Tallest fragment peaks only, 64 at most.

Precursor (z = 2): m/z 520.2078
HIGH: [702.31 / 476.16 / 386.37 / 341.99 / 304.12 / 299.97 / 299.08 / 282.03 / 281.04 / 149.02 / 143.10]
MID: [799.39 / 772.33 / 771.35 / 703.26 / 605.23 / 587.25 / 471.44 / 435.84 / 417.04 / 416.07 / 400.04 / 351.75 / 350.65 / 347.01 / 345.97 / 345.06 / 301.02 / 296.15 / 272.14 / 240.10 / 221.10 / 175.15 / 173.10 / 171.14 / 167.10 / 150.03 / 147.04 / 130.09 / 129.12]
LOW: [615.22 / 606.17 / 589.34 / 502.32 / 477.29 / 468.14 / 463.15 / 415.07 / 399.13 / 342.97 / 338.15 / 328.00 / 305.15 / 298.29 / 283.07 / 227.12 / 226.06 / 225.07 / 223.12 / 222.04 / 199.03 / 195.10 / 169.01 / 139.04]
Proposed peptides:
1) AVS[Phospho]PEGDER	0.99
Elemental formula: C38H63N12O20P
Bonds covered: 6 of 8
Source protein: Rho GTPase-activating protein 32 (Arhgap32, Q811P8)
Residues: 1821-1829
Residues whose order the peaks leave open: A1-V2, G6-D7
Ions assigned: {"a(2)": 143.10, "b(2)": 171.14, "y(1)": 175.15, "b(3)-H3PO4": 240.10, "y(2)": 304.12, "b(3)": 338.15, "y(6)^2": 351.75, "y(7)-H3PO4^2": 386.37, "precursor-H3PO4^2": 471.44, "y(4)": 476.16, "y(4) M+1": 477.29, "y(5)-H2O": 587.25, "y(5)": 605.23, "y(5) M+1": 606.17, "y(6)": 702.31, "y(6) M+1": 703.26, "y(7)-H3PO4": 771.35, "y(7)-H3PO4 M+1": 772.33}

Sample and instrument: Organism(s): Mus musculus. Analysis was carried out on Orbitrap Fusion Lumos. Fragment m/z values are accurate only to about 0.5.